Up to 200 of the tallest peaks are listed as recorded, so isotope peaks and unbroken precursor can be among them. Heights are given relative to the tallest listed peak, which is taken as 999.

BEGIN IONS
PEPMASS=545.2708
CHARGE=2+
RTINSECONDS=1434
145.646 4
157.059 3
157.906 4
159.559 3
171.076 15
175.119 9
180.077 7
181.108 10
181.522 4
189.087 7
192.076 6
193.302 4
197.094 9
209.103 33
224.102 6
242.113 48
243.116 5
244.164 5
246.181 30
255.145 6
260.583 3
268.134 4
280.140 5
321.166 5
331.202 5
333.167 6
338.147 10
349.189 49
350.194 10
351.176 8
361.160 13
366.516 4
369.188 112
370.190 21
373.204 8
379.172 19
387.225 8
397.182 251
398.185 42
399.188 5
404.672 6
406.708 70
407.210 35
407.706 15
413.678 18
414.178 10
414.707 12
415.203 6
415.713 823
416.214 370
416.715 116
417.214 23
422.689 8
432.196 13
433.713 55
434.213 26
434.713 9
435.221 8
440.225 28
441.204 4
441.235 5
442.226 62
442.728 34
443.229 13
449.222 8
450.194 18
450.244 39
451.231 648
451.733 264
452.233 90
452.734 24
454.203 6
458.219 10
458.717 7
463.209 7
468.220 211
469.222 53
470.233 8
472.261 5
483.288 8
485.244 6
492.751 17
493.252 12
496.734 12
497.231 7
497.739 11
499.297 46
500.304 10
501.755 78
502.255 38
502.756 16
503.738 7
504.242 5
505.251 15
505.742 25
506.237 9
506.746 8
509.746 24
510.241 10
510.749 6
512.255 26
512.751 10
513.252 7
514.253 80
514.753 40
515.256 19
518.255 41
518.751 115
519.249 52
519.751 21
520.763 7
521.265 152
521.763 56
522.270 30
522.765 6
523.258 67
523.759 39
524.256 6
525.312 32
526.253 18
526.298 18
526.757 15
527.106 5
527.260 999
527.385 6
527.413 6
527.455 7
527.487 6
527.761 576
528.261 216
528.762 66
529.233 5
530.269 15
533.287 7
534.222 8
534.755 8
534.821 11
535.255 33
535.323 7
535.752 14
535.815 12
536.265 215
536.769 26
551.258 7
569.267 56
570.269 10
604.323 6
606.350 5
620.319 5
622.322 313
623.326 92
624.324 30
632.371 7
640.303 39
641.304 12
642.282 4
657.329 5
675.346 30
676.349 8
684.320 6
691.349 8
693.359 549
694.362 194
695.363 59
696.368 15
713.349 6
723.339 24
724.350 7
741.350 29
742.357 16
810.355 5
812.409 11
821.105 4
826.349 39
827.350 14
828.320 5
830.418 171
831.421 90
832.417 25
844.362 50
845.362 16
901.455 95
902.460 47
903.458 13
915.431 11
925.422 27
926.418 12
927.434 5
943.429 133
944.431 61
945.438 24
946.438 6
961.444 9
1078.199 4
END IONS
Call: STAHATATCVK
How sure: 99%
PTMs: none
Calculated monoisotopic mass: 1088.5284 Da
Precursor mass error: -1.3 ppm
Intensity explained: 64%
Bonds covered: 10 of 10
Marked peaks: y2+ (246.181) | y3+ (349.189) | y6+ (622.322) | y7+ (693.359) | y8+ (830.418) | y8++ (415.713) | y9+ (901.455) | y9++ (451.231) | y10++ (501.755) | b2+ (189.087) | b4+ (397.182) | b5+ (468.220) | b6+ (569.267) | b7+ (640.303) | b8+ (741.350) | b9+ (844.362) | b9++ (422.689) | b10+ (943.429) | y7-H2O+ (675.346) | y8-H2O+ (812.409) | y8-H2O++ (406.708) | y9-H2O++ (442.226) | y10-H2O++ (492.751) | b2-H2O+ (171.076) | b3-H2O+ (242.113) | b4-H2O+ (379.172) | b6-H2O+ (551.258) | b8-H2O+ (723.339) | b9-H2O+ (826.349) | b9-H2O++ (413.678) | b10-H2O+ (925.422) | b10-H2O++ (463.209) | a4+ (369.188) | a5+ (440.225) | a10+ (915.431) | parent-H2O++ (536.265) | int(AH-CO) (181.108) | int(AH) (209.103) | int(AHA) (280.140) | b3-H2O+ isotope (243.116) | y3+ isotope (350.194) | a4+ isotope (370.190) | b4+ isotope (398.185) | b4+ 2nd isotope (399.188) | y8-H2O++ isotope (407.210) | b9-H2O++ isotope (414.178) | y8++ isotope (416.214) | y8++ 2nd isotope (416.715) | y8++ 3rd isotope (417.214) | y9-H2O++ isotope (442.728) | y9-H2O++ 2nd isotope (443.229) | y9++ isotope (451.733) | y9++ 2nd isotope (452.233) | y9++ 3rd isotope (452.734) | b5+ isotope (469.222) | y10-H2O++ isotope (493.252) | y10++ isotope (502.255) | y10++ 2nd isotope (502.756) | parent-H2O++ isotope (536.769) | b6+ isotope (570.269) | y6+ isotope (623.326) | y6+ 2nd isotope (624.324) | b7+ isotope (641.304) | y7-H2O+ isotope (676.349) | y7+ isotope (694.362) | y7+ 2nd isotope (695.363) | y7+ 3rd isotope (696.368) | b8+ isotope (742.357) | b9-H2O+ isotope (827.350) | y8+ isotope (831.421) | y8+ 2nd isotope (832.417) | b9+ isotope (845.362) | y9+ isotope (902.460) | y9+ 2nd isotope (903.458) | b10-H2O+ isotope (926.418) | b10+ isotope (944.431) | b10+ 2nd isotope (945.438) | b10+ 3rd isotope (946.438)

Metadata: Experimental condition: organism: acid mine drainage microbial community; material: biofilm; time: time point 0; setting: laboratory bioreactor, 40 °C, aerobic. Protein digestion was performed with trypsin. Instrument used: LTQ Orbitrap Velos. Fragmentation used: CID.